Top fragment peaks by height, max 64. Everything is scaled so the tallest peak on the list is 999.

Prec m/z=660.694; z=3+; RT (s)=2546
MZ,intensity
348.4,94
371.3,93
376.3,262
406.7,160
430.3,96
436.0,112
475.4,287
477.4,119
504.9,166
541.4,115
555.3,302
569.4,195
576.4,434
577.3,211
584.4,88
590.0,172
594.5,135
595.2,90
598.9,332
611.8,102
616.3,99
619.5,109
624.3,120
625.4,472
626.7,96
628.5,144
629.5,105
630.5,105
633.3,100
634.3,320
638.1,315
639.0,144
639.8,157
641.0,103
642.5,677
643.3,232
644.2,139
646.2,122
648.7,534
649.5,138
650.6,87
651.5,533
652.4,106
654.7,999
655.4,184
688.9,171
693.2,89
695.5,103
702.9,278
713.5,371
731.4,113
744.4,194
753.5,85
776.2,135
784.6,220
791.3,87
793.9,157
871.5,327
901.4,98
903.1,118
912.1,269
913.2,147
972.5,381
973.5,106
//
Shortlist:
#1 (tmt)-AEGGQSAAAHSAHTVK(tmt) - 99%
Modified residues: a TMT 6/10/11-plex tag on the N-terminus and a TMT 6/10/11-plex tag on K16 | Calculated mass: 1979.0590 Da | Intensity explained: 37% | Cleavages seen: 10 of 15 | Measured neutral mass: 1979.060 Da | Residues the ladder does not order: A1-E2, G3-S6
What each peak is: 376.3 (y1), 475.4 (y2), 576.4 (y3), 713.5 (y4), 784.6 (y5), 871.5 (y6), 611.8 (y10(2+)), 430.3 (b2), 901.4 (b8), 972.5 (b9), 555.3 (b10(2+)), 598.9 (b11(2+)), 634.3 (b12(2+)), 702.9 (b13(2+)), 753.5 (b14(2+)), 695.5 (y4-H2O), 625.4 (b12-H2O(2+)), 731.4 (a6), 577.3 (y3 isotope), 973.5 (b9 isotope)

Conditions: The sample was obtained from Homo sapiens. The proteins underwent trypsin digestion. The mass spectrometer used was Orbitrap Fusion, with CID as the fragmentation method. Fragments were measured at unit resolution, so match them within 0.5 m/z.